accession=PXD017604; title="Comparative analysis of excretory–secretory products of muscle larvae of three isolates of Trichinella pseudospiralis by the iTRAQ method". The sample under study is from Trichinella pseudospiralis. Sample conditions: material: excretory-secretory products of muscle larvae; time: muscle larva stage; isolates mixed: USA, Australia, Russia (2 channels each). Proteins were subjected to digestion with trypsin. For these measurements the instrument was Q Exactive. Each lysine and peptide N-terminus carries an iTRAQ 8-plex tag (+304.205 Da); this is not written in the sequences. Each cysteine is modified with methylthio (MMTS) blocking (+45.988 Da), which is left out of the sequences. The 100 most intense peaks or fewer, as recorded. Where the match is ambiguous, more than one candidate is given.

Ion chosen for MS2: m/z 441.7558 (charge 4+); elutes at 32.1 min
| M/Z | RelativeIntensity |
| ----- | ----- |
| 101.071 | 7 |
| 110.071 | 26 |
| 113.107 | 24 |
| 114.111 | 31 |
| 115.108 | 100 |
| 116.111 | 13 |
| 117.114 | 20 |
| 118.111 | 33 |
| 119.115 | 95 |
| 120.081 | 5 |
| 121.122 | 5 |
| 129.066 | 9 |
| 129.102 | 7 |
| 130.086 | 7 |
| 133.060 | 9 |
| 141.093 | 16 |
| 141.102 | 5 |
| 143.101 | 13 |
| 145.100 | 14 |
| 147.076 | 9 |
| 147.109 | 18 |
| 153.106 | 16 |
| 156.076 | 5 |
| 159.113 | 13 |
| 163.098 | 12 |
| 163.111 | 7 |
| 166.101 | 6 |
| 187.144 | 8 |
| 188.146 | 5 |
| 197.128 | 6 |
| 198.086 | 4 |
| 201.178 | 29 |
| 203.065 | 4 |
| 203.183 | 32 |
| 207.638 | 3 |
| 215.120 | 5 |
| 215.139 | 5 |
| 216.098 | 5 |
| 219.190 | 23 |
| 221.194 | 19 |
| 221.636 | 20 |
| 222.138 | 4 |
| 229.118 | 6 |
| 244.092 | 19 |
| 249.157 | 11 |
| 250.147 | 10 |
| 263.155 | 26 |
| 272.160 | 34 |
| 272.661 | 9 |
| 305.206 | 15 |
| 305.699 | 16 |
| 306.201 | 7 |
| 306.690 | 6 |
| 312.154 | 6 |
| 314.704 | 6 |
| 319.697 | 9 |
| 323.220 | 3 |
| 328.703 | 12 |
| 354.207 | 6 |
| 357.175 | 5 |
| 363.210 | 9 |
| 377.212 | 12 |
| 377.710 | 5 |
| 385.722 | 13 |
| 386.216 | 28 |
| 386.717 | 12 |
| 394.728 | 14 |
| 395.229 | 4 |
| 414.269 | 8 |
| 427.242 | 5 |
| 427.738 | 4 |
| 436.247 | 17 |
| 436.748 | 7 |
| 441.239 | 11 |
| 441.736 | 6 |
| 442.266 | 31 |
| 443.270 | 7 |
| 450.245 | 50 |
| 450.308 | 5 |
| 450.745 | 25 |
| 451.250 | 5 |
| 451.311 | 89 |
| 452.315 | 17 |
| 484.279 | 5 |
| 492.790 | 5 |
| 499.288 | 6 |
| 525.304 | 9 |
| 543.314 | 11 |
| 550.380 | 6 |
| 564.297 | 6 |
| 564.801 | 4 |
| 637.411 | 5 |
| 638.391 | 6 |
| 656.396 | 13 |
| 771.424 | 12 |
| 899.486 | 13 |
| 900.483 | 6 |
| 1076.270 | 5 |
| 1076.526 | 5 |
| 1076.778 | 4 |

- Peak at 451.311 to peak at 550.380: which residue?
  A gap of 99.069 fits valine (V), residue mass 99.068.

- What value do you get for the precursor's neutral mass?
  Neutral mass = 4 × (m/z − 1.00728) = 1762.994 Da.

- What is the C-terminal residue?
  Lysine, written K.

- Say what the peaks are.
  451.311 y1 +K; 550.380 y2 +V; 637.411 y3 +S; 221.636 b1^2+ +H; 543.314 b2 +T; 272.160 b2^2+; 656.396 b3 +L; 328.703 b3^2+; 771.424 b4 +N[Deamidated]; 386.216 b4^2+; 899.486 b5 +Q; 450.245 b5^2+; 564.297 b7^2+ +ID; 525.304 b2-H2O; 263.155 b2-H2O^2+; 638.391 b3-H2O; 319.697 b3-H2O^2+; 377.212 b4-H2O^2+; 414.269 a1; 187.144 TL-CO internal; 197.128 TL-H2O internal; 203.065 DS internal; 215.139 TL internal; 229.118 LN[Deamidated] internal; 244.092 N[Deamidated]Q internal; 357.175 LN[Deamidated]Q internal; 101.071 imm(Q); 110.071 imm(H); 113.107 reporter ion; 114.111 reporter ion; 115.108 reporter ion; 116.111 reporter ion; 117.114 reporter ion; 118.111 reporter ion; 119.115 reporter ion; 121.122 reporter ion; 222.138 b1^2+ 13C; 272.661 b2^2+ 13C; 377.710 b4-H2O^2+ 13C; 386.717 b4^2+ 13C; 450.745 b5^2+ 13C; 451.250 b5^2+ 13C2; 452.315 y1 13C; 564.801 b7^2+ 13C; 900.483 b5 13C

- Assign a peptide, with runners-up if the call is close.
  HTLN[Deamidated]QIDSVK (95%)

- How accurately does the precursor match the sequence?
  With a calculated m/z of 441.7582, the error comes to -5.5 ppm.

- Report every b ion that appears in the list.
  b1, b2, b3, b4, b5 and b7.

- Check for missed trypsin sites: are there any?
  None were missed.

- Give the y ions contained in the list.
  y1, y2 and y3.